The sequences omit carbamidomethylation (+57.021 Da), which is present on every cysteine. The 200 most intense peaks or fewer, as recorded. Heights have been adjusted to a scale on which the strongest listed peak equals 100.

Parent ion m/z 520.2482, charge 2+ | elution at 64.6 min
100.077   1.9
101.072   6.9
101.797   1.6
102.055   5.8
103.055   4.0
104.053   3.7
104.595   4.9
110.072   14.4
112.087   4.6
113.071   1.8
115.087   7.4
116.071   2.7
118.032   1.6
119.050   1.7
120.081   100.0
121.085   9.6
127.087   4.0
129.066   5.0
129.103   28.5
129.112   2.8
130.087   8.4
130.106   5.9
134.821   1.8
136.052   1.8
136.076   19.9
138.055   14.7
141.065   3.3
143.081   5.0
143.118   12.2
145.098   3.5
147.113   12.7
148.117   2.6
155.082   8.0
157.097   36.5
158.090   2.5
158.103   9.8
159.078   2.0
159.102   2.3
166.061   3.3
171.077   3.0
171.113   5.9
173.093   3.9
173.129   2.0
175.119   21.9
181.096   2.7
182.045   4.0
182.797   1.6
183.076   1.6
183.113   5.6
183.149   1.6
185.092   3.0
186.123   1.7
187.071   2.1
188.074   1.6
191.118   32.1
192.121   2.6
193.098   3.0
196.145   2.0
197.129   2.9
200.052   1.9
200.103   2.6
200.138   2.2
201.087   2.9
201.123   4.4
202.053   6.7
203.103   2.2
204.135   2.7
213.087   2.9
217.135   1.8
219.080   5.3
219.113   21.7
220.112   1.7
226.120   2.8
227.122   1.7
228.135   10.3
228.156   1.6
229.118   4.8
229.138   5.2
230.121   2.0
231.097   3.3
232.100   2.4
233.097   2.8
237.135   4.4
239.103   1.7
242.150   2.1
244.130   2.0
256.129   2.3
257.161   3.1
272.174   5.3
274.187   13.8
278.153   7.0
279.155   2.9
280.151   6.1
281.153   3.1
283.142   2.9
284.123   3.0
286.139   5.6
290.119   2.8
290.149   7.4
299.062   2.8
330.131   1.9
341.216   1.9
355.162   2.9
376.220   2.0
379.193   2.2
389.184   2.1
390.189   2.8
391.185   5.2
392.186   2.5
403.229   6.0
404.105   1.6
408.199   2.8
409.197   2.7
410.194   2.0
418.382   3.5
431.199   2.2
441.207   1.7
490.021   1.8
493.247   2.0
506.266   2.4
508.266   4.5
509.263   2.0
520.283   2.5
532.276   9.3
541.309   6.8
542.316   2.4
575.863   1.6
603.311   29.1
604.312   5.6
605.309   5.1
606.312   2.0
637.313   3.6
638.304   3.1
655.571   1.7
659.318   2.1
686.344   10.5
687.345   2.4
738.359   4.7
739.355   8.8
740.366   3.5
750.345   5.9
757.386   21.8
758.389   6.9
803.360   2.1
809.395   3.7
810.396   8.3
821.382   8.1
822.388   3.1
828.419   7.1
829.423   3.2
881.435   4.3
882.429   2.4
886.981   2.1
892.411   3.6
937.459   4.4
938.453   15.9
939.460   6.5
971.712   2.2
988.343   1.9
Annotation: imm(F) at 120.081 | a(2) at 191.118 | y(5) at 603.311 | y(1) at 175.119 | y(7)-CH4SO at 757.386 | b(2) at 219.113 | y(2) at 274.187 | y(6)-CH4SO at 686.344 | imm(F) iso1 at 121.085 | y(4) at 532.276 | y(7) at 821.382 | b(3) at 290.149 | y(8)-CH4SO at 828.419 | y(7)-CH4SO iso1 at 758.389 | y(3) at 403.229 | y(6) at 750.345 | imm(E) at 102.055 | y(5) iso1 at 604.312 | imm(R-NH3) at 112.087 | imm(M) at 104.053 | y(8) at 892.411 | y(8)-CH4SO iso1 at 829.423 | y(7) iso1 at 822.388 | y(2)-NH3 at 257.161 | internal AAM(+15.99) at 290.119 | imm(R) at 129.112 | a(2) iso1 at 192.121 | y(1)-NH3 at 158.090 | y(6)-CH4SO iso1 at 687.345 | internal AEE at 330.131
Interpretation: FAAM(+15.99)AEEVR
Confidence: 99%
Other candidates: none
Mods: oxidation on M4 | Formula: C44H70N12O15S | Calculated mass: 1038.4804 Da | Precursor error: +1.4 ppm | From protein: Hydantoinase B/oxoprolinase (L490_2794, A0ABR4RJK1) | Location: 394-402 | Species: Bordetella bronchiseptica | Observed mass: 1038.482 Da

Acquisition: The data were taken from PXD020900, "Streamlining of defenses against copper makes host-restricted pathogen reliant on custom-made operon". The sample comes from Bordetella bronchiseptica. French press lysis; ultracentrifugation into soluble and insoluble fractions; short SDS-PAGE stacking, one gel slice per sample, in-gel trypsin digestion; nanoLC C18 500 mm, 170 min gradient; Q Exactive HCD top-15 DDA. Sample conditions: material: cells; medium: Stainer-Scholte medium. The proteins were cleaved with trypsin. What were the spectra measured on? Q Exactive.